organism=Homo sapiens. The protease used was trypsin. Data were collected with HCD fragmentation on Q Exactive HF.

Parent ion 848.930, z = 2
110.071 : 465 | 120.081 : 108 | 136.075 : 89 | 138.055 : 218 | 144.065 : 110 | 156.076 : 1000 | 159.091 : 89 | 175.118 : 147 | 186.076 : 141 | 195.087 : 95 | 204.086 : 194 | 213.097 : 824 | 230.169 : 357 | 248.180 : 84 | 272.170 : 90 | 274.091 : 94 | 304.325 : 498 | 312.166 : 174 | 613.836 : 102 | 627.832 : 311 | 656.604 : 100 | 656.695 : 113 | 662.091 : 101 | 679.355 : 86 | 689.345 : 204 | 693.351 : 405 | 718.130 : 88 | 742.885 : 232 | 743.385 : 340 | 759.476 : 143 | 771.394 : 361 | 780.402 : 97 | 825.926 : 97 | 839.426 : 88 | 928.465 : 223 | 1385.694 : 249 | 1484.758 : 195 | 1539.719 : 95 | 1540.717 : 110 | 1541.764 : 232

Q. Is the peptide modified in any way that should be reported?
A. Yep: a TMT 6/10/11-plex tag on the N-terminus, a TMT 6/10/11-plex tag on K1 and carbamidomethylation on C7.

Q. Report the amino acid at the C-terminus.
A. The residue is histidine (H).

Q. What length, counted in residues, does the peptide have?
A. Number of residues: 11.

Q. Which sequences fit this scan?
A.
* [+229.1629]-K[+229.1629]GDTFSC[+57.0215]MVGH - confident, 99%

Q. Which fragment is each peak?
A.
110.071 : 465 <Imm-H> | 120.081 : 108 <Imm-F> | 136.075 : 89 <none> | 138.055 : 218 <none> | 144.065 : 110 <none> | 156.076 : 1000 <y1> | 159.091 : 89 <none> | 175.118 : 147 <none> | 186.076 : 141 <none> | 195.087 : 95 <y2-H2O> | 204.086 : 194 <none> | 213.097 : 824 <y2> | 230.169 : 357 <intact tag> | 248.180 : 84 <none> | 272.170 : 90 <none> | 274.091 : 94 <none> | 304.325 : 498 <none> | 312.166 : 174 <y3> | 613.836 : 102 <none> | 627.832 : 311 <b7^2> | 656.604 : 100 <none> | 656.695 : 113 <none> | 662.091 : 101 <none> | 679.355 : 86 <none> | 689.345 : 204 <none> | 693.351 : 405 <b8^2> | 718.130 : 88 <none> | 742.885 : 232 <b9^2> | 743.385 : 340 <b9^2 13C> | 759.476 : 143 <b3> | 771.394 : 361 <b10^2> | 780.402 : 97 <none> | 825.926 : 97 <none> | 839.426 : 88 <none> | 928.465 : 223 <none> | 1385.694 : 249 <b8> | 1484.758 : 195 <b9> | 1539.719 : 95 <none> | 1540.717 : 110 <none> | 1541.764 : 232 <none>

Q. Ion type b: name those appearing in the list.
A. b3, b7, b8, b9 and b10.

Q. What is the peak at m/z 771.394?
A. mz=771.394; ion=b10^2; description=the first 10 residues (KGDTFSCMVG), charge 2+